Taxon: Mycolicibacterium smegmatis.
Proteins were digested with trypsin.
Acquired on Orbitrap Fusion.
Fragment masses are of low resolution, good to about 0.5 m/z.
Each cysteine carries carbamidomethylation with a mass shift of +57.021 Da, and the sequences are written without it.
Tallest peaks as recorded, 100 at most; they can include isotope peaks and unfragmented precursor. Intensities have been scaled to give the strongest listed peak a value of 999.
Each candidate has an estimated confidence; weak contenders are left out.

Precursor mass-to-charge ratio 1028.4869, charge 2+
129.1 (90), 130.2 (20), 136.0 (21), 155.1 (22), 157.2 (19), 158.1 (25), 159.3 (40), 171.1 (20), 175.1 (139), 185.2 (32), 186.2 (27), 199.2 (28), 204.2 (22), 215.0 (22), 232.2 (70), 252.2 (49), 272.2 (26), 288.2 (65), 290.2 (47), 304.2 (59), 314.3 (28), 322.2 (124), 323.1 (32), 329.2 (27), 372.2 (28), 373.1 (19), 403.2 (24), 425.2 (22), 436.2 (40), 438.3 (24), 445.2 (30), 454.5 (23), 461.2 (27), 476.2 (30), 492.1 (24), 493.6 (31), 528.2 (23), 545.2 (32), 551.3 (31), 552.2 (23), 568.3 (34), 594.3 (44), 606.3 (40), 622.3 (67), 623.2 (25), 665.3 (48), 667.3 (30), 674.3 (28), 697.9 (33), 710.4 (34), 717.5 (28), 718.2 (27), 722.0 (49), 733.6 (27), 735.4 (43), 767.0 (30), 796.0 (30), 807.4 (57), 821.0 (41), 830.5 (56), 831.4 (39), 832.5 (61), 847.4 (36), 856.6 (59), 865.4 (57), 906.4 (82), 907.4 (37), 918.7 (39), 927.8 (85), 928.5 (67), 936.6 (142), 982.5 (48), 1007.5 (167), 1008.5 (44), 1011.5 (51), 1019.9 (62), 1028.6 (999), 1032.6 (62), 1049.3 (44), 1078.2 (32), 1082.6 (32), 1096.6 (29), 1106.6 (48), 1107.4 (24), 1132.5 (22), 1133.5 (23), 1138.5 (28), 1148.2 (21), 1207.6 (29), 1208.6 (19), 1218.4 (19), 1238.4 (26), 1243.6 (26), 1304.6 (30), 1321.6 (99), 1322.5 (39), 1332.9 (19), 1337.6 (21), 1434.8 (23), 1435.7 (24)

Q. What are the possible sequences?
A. IAHNGEINTVTGNENWMR - 99%

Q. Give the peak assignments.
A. 158.1 [y1-NH3], 175.1 [y1], 185.2 [b2], 288.2 [y2-H2O], 304.2 [b3-H2O], 322.2 [b3], 436.2 [b4], 476.2 [b5-NH3], 594.3 [a6], 606.3 [y4], 622.3 [b6], 623.2 [b6 isotope], 906.4 [y7], 907.4 [y7 isotope], 927.8 [y16-H2O++ or y16-NH3++], 936.6 [y16++], 1007.5 [y8], 1008.5 [y8 isotope], 1019.9 [prec-H2O++], 1106.6 [y9], 1107.4 [y9 isotope], 1132.5 [b11-H2O], 1133.5 [b11-NH3], 1321.6 [y11], 1322.5 [y11 isotope], 1434.8 [y12], 1435.7 [y12 isotope]

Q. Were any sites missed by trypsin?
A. No.